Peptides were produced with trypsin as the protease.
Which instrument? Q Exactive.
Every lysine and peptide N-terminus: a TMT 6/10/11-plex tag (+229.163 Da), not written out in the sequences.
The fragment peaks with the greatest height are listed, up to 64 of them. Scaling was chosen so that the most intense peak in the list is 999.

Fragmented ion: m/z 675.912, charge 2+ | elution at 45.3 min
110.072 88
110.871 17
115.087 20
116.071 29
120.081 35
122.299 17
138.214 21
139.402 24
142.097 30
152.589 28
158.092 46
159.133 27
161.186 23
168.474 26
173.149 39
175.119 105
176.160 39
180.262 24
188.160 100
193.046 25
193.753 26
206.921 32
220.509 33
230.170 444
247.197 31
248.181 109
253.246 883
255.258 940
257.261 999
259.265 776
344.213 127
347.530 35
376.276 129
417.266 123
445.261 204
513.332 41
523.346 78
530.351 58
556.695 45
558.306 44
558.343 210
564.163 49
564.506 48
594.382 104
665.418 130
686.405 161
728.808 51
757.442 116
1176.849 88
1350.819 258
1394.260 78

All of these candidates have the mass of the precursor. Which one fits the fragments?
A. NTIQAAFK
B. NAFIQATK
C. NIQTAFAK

Option A, NTIQAAFK. Matching b and y ions: 9 for A, 2 for B and 6 for C.

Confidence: firm
Peak identities: {"imm(F)": 120.08, "whole tag": 230.17, "b1": 344.21, "y1": 376.28, "a2": 417.27, "b2": 445.26, "y2": 523.35, "a3": 530.35, "b3": 558.34, "y3": 594.38, "y4": 665.42, "b4": 686.41, "b5": 757.44, "p": 1350.82}